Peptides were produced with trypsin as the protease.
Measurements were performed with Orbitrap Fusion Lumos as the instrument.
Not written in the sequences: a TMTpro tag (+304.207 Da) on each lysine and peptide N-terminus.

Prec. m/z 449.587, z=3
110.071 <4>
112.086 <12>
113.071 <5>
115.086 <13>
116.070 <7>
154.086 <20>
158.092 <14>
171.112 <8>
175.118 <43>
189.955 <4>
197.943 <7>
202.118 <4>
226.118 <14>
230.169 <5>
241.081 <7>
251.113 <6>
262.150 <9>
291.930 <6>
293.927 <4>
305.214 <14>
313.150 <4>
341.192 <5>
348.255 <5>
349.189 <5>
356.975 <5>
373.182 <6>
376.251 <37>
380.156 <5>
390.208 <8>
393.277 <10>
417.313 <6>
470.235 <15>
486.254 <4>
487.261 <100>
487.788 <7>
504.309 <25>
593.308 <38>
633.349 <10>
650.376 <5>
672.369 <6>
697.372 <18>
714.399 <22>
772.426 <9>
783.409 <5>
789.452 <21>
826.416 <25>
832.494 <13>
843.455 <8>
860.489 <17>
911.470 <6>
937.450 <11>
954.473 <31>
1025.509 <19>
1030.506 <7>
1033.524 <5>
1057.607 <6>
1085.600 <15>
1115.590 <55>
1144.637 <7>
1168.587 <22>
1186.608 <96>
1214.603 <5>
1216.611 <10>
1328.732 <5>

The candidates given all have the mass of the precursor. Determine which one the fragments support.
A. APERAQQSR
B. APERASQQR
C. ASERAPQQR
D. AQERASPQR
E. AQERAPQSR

E, AQERAPQSR.

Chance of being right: 99%
Peak annotations:
y1 175.118
y2 262.150
y3 390.208
y4 487.261
y6 714.399
y8++ 486.254
b1 376.251
b2 504.309
b3 633.349
b4 789.452
b5 860.489
b7 1085.600
y1-NH3 158.092
y3-NH3 373.182
y4-NH3 470.235
y6-NH3 697.372
y6-NH3++ 349.189
y7-NH3 826.416
y8-NH3 954.473
b4-NH3 772.426
a1 348.255
a5 832.494
a7 1057.607
internal PQ 226.118
internal PQS 313.150
immonium R-NH3 112.086
cleaved tag 305.214